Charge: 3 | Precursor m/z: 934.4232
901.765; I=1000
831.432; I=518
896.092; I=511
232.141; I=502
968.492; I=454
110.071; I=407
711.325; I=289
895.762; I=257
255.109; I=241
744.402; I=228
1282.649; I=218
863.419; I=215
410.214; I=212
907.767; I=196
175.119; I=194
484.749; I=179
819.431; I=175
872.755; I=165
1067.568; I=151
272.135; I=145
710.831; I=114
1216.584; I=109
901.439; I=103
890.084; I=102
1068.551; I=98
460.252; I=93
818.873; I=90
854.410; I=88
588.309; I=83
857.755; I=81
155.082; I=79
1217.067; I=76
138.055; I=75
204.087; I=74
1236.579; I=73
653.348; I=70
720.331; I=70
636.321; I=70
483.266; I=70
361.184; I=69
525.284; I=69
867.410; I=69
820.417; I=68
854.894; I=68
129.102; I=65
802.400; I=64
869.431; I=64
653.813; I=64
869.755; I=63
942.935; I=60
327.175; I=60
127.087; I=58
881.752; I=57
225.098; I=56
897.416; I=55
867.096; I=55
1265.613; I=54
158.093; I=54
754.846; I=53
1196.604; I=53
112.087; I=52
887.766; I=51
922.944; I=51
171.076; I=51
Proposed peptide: DRPRQPS(ph)PSQ(deam)SSDSQVHSGVQVEGR
Estimated confidence: highly likely, 90%
Could also be: none close
Elemental formula: C109H178N39O46P; Mass error: -1.7 ppm; Precursor neutral mass: 2800.248 Da; Residues whose order the peaks leave open: D1-R2, P3-Q5, P6-S7, P8-D13, S14-Q15, G19-V20
Fragment annotation: y1 at 175.119 | y2 at 232.141 | y3 at 361.184 | y4 at 460.252 | y5 at 588.309 | y7 at 744.402 | y8 at 831.432 | y9 at 968.492 | y9++ at 484.749 | y10 at 1067.568 | y12 at 1282.649 | y18++ at 942.935 | b2 at 272.135 | b5 at 653.348 | b5++ at 327.175 | y1-NH3 at 158.093 | y12-NH3 at 1265.613 | y23-H3PO4++ at 1216.584 | b2-NH3 at 255.109 | b5-NH3 at 636.321 | b7-H3PO4++ at 410.214 | b12-H3PO4++ at 653.813 | b13-H3PO4++ at 711.325 | b14-H3PO4++ at 754.846 | b15-H3PO4++ at 818.873 | b23-H3PO4++ at 1236.579 | precursor-H3PO4+++ at 901.765 | internal HS at 225.098 | immonium H at 110.071 | immonium R-NH3 at 112.087

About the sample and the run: Organism: Mus musculus. enzyme=trypsin. What were the spectra measured on? LTQ Orbitrap Velos.